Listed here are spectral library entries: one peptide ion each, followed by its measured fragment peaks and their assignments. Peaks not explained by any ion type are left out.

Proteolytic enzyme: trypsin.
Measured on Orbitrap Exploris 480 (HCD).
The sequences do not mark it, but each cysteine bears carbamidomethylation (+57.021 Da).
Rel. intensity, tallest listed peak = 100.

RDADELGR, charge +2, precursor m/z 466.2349
m/z 175.12 y 100.0 assignment y1
m/z 457.72 y 32.7 assignment parent-NH3++
m/z 158.09 y 29.1 assignment y1-NH3
m/z 474.27 y 20.2 assignment y4
m/z 232.14 y 18.3 assignment y2
m/z 775.35 y 16.9 assignment y7
m/z 129.11 y 16.1 assignment a1
Conf.: fairly high

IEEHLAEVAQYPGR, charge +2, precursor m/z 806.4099
m/z 990.49 y 100.0 assignment y9
m/z 1103.57 y 60.9 assignment y10
m/z 110.07 y 39.5 assignment immonium H
m/z 509.23 y 32.8 assignment b4
m/z 919.45 y 31.5 assignment y8
m/z 691.35 y 26.0 assignment y6
m/z 790.41 y 23.7 assignment y7
m/z 329.19 y 22.6 assignment y3
m/z 620.82 y 21.7 assignment y11++
m/z 481.24 y 19.6 assignment a4
m/z 622.32 y 18.9 assignment b5
m/z 267.11 y 18.2 assignment EH internal
m/z 594.32 y 14.1 assignment a5
m/z 175.12 y 13.0 assignment y1
m/z 492.25 y 12.1 assignment y4
m/z 215.14 y 11.8 assignment a2
m/z 693.35 y 11.6 assignment b6
m/z 251.15 y 11.3 assignment HL internal
m/z 243.13 y 10.3 assignment b2
m/z 620.31 y 9.4 assignment y5
m/z 822.39 y 9.3 assignment b7
m/z 1240.64 y 9.1 assignment y11
m/z 380.19 y 8.9 assignment EHL internal
m/z 312.17 y 8.8 assignment y3-NH3
m/z 136.08 y 8.6 assignment immonium Y
m/z 223.15 y 7.8 assignment HL-CO internal
m/z 1369.68 y 7.7 assignment y12
m/z 396.15 y 7.4 assignment EEH internal
m/z 249.10 y 7.3 assignment EH-H2O internal
m/z 685.34 y 7.0 assignment y12++
Conf.: high

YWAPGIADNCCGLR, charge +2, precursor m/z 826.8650
m/z 1232.54 y 100.0 assignment y11
m/z 616.77 y 61.5 assignment y11++
m/z 965.39 y 59.8 assignment y8
m/z 350.15 y 50.5 assignment b2
m/z 136.07 y 49.9 assignment immonium Y
m/z 322.15 y 37.2 assignment a2
m/z 1135.49 y 34.8 assignment y10
m/z 155.08 y 32.2 assignment PG internal
m/z 779.32 y 31.2 assignment y6
m/z 1303.58 y 26.5 assignment y12
m/z 175.12 y 25.9 assignment y1
m/z 894.34 y 24.6 assignment y7
m/z 268.16 y 22.1 assignment PGI internal
m/z 169.10 y 21.2 assignment AP internal
m/z 141.10 y 15.8 assignment AP-CO internal
m/z 1078.47 y 14.8 assignment y9
m/z 185.13 y 14.7 assignment IA internal
m/z 226.12 y 12.4 assignment APG internal
m/z 652.29 y 10.0 assignment y12++
m/z 339.20 y 9.1 assignment APGI internal
Conf.: high